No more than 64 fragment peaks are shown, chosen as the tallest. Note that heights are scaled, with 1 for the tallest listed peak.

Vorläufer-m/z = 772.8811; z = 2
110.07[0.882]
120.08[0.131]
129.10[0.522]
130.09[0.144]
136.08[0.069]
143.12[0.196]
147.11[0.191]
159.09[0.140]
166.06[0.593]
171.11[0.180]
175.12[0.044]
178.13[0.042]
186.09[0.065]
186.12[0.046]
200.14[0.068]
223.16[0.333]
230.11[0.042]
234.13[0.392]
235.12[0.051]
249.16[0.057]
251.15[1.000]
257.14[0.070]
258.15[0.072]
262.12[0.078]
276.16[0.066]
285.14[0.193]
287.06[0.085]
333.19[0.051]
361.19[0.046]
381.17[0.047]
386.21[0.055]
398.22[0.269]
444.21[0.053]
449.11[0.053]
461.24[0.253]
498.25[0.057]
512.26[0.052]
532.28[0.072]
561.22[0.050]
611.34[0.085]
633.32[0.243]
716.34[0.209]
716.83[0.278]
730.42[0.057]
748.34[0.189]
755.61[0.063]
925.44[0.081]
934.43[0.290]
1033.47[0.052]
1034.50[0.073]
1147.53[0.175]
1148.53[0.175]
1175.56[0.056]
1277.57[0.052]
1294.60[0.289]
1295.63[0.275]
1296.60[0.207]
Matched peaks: y1 147.11; y2 276.16; y4 461.24; y5 532.28; y6 633.32; y7 748.34; y8 934.43; y10 1147.53; y11 1294.60; y12 2+ 716.34; b2 251.15; b3 398.22; b4 512.26; b5 611.34; y1-H2O 129.10; y1-NH3 130.09; y2-H2O 258.15; y3-H2O 386.21; y4-NH3 444.21; y11-NH3 1277.57; b8-H2O 2+ 498.25; a2 223.16; int GQ 186.09; int TAG 230.11; int FN-CO 234.13; int HF-CO 257.14; int FN 262.12; int HF 285.14; int FNV 361.19; imm. H 110.07; imm. F 120.08; imm. W 159.09; y12 2+ 13C 716.83; y10 13C 1148.53
Proposed peptide: IHFNVWDTAGQEK
Match confidence: 99%
Modifications: none
Molecular formula: C70H101N19O21
Error: +3.7 ppm
Share of listed intensity explained: 74%
Precursor neutral mass: 1543.748 Da
Stretches of unproven order: G10-Q11

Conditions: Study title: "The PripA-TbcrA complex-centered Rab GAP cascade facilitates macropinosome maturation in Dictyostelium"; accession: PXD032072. Sample origin: Dictyostelium discoideum. The study identifies the PripA-TbcrA complex acting as a Rab GAP cascade during macropinosome maturation in Dictyostelium. Proteins bound to PripA-GFP were pulled down with anti-GFP beads, separated by SDS-PAGE, and each lane was cut into three slices for LC-MS/MS. Digestion protease: trypsin. Recorded with HCD fragmentation (instrument: Q Exactive).